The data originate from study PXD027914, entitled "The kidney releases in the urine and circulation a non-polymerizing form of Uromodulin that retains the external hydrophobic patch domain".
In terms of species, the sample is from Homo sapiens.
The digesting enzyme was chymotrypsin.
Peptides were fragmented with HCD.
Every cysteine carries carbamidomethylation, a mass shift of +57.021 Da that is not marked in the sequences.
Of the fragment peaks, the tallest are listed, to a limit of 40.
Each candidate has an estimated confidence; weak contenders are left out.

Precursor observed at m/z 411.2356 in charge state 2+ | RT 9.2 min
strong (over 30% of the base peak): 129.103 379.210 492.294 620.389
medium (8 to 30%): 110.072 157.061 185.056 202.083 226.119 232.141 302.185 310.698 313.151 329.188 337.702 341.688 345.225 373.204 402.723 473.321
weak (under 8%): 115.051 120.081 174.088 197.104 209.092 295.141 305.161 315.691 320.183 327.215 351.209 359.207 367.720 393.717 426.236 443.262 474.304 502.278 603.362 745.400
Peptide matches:
1. SNKIGRF, probability 0.99
Modified residues: none; Molecular formula: C36H60N12O10; Theoretical neutral mass: 820.4555 Da; Error: +1.4 ppm; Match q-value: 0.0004; Neutral mass: 820.457 Da
What each peak is: 492.294 is y4; 379.210 is y3; 620.389 is y5; 402.723 is parent-NH3(2+); 313.151 is b3-NH3; 202.083 is b2; 302.185 is a3; 310.698 is y5(2+); 185.056 is b2-NH3; 359.207 is y6-NH3(2+); 426.236 is b4-NH3; 367.720 is y6(2+); 603.362 is y5-NH3; 174.088 is a2; 443.262 is b4; 120.081 is F immonium; 320.183 is b6-NH3(2+); 305.161 is y2-NH3; 327.215 is IGR internal